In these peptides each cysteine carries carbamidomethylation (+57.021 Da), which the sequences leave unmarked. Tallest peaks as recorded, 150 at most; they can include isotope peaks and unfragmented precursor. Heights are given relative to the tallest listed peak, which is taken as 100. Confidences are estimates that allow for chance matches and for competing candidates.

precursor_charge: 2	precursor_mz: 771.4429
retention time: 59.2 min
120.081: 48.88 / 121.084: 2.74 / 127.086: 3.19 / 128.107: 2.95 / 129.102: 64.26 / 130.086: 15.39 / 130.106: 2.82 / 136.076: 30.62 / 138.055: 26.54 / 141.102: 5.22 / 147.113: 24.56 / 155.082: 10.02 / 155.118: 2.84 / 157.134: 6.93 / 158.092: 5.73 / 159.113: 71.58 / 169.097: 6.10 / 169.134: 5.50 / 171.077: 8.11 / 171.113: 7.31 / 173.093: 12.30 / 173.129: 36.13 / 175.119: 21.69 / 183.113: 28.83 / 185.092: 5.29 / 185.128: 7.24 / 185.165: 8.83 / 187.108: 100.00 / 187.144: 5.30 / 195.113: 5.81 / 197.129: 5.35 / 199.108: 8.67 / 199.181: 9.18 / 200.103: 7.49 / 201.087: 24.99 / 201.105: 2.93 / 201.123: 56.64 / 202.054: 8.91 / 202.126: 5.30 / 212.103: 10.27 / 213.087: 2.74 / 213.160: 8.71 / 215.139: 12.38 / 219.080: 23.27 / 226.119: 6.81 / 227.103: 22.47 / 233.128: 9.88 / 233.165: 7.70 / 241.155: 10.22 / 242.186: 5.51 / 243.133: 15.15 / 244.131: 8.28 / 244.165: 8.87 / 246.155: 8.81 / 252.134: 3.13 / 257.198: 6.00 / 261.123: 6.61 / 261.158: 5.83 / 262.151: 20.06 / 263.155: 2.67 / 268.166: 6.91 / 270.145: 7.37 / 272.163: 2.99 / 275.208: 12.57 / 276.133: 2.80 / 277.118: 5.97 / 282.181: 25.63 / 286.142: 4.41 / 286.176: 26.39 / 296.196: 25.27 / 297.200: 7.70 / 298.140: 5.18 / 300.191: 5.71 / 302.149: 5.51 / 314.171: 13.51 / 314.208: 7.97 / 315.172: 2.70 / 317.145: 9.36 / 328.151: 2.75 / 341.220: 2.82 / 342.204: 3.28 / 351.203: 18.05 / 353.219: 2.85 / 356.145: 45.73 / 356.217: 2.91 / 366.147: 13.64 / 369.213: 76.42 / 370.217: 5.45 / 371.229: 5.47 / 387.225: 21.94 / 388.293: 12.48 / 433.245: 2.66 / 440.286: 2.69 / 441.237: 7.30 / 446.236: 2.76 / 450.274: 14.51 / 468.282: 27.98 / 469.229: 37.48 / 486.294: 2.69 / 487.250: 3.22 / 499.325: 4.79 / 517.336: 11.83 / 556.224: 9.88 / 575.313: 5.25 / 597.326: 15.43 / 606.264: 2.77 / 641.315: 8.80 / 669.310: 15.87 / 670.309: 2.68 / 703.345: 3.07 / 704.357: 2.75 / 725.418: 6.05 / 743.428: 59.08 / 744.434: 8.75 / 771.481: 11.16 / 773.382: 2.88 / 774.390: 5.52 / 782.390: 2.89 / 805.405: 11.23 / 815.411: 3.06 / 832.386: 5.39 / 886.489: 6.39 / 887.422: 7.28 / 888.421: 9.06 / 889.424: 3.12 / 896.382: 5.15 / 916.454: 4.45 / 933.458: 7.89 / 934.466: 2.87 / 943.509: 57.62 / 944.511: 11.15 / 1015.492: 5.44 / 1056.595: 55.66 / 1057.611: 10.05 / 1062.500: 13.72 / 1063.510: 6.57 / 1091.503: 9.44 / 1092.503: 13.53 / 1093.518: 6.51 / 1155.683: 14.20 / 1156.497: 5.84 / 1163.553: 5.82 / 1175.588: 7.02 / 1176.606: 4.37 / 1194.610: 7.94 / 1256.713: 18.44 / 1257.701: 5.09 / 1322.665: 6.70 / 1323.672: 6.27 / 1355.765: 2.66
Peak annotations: 147.113 is y1, 275.208 is y2, 388.293 is y3, 517.336 is y4, 743.428 is y6, 886.489 is y7, 943.509 is y8, 1056.595 is y9, 1256.713 is y11, 187.108 is b2, 286.176 is b3, 387.225 is b4, 486.294 is b5, 129.102 is y1-18, 130.086 is y1-17, 257.198 is y2-18, 499.325 is y4-18, 725.418 is y6-18, 169.097 is b2-18, 268.166 is b3-18, 369.213 is b4-18, 468.282 is b5-18, 159.113 is a2, 282.181 is VVT-18 internal, 296.196 is TVI-18 internal, 298.140 is GE[Methyl]P internal, 300.191 is VVT internal, 314.171 is IGE[Methyl] internal, 314.208 is TVI internal, 353.219 is ELK-18 internal, 356.145 is PEE internal, 371.229 is ELK internal, 469.229 is PEEL internal, 597.326 is PEELK internal, 130.106 is y1-18 iso1, 297.200 is TVI-18 internal iso1, 315.172 is IGE[Methyl] internal iso1, 370.217 is b4-18 iso1, 744.434 is y6 iso1, 944.511 is y8 iso1
ID: SVVTVIGE[Methyl]PEELKK
P(correct): 90%
Modified residues: methylation on E8
Chemical formula: C69H120N16O23
Calculated mass: 1540.8712 Da
Bond coverage: 11 of 13
Protein: glutamate formimidoyltransferase (TDE_0296, Q73QZ7)
Position in protein: 48-61
Order not fixed by the main ion series: S1-V2, P9-E10

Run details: The sample was sourced from Treponema denticola ATCC 35405. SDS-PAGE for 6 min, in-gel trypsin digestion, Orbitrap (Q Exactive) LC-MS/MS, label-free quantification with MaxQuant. Digestion of the proteins employed trypsin. Recorded on Q Exactive.